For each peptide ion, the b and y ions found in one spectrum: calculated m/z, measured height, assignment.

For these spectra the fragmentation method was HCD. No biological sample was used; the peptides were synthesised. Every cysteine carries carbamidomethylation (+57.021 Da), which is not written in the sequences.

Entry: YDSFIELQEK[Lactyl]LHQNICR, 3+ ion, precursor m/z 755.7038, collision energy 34
```text
mz[175.119]=41 "y1"
mz[279.098]=65 "b2"
mz[366.130]=39 "b3"
mz[513.198]=7 "b4"
mz[755.325]=100 "b6"
```

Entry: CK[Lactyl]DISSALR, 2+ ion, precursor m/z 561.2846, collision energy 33
```text
mz[175.119]=31 "y1"
mz[288.203]=23 "y2"
mz[359.240]=4 "y3"
mz[446.272]=13 "y4"
mz[481.269]=2 "y8^2+"
mz[533.304]=45 "y5"
mz[646.388]=38 "y6"
mz[761.415]=100 "y7"
mz[961.531]=12 "y8"
```

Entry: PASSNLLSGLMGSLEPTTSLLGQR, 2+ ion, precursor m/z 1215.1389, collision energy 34
```text
mz[169.097]=18 "b2"
mz[175.119]=16 "y1"
mz[256.129]=16 "b3"
mz[303.178]=3 "y2"
mz[343.161]=6 "b4"
mz[360.199]=17 "y3"
mz[457.204]=19 "b5"
mz[473.283]=12 "y4"
mz[570.288]=44 "b6"
mz[586.367]=5 "y5"
mz[673.399]=7 "y6"
mz[683.372]=14 "b7"
mz[770.404]=10 "b8"
mz[774.447]=8 "y7"
mz[827.426]=8 "b9"
mz[875.495]=5 "y8"
mz[940.510]=13 "b10"
mz[972.547]=100 "y9"
mz[1071.550]=3 "b11"
mz[1101.590]=30 "y10"
mz[1214.674]=19 "y11"
mz[1301.706]=21 "y12"
mz[1358.727]=70 "y13"
mz[1489.768]=49 "y14"
mz[1602.852]=11 "y15"
mz[1659.873]=34 "y16"
mz[1746.906]=54 "y17"
mz[1859.990]=23 "y18"
mz[1973.074]=2 "y19"
```